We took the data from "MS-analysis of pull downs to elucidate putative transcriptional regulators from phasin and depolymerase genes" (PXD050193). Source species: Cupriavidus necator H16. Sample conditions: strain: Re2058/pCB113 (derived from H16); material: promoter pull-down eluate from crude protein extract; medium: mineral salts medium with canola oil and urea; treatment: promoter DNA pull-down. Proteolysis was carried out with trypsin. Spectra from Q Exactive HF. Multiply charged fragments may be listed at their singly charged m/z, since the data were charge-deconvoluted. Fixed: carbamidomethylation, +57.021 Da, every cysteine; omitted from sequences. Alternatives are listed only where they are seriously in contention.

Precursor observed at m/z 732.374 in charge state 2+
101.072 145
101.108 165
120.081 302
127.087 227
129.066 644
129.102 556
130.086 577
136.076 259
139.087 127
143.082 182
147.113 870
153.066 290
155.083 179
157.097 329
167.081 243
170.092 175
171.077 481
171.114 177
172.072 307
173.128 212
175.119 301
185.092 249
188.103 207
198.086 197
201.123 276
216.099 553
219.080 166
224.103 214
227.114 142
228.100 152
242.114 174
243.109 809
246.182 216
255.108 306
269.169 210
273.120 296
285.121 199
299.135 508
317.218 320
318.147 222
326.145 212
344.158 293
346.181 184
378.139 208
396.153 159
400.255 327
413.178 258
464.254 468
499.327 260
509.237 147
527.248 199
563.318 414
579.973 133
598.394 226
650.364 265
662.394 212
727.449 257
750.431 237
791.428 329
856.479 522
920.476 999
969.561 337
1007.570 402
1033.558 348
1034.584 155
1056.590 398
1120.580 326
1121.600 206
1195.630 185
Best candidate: AGNTSLEEVVM(ox)AVK (prob. 0.99)
Calculated monoisotopic mass: 1462.7337 Da | Cleavages seen: 12 of 13 | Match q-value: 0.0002 | Species: Cupriavidus necator | Precursor neutral mass: 1462.733 Da
Ions assigned:
  920.476 y8
  147.113 y1
  243.109 b3
  129.066 b2
  130.086 y1-NH3
  129.102 y1-H2O
  856.479 y8-CH4SO
  464.254 y4
  563.318 y5
  1056.590 y10-CH4SO
  1033.558 y9
  969.561 y9-CH4SO
  791.428 y7
  400.255 y4-CH4SO
  1120.580 y10
  317.218 y3
  255.108 int GNT-H2O
  273.120 int GNT
  344.158 b4
  499.327 y5-CH4SO
  413.178 b5-H2O
  598.394 y6-CH4SO
  318.147 int VM(ox)A
  246.182 y2
  326.145 b4-H2O
  662.394 y6
  527.248 b6-NH3
  346.181 int VVM(ox)
  101.108 Imm-K
  101.072 a2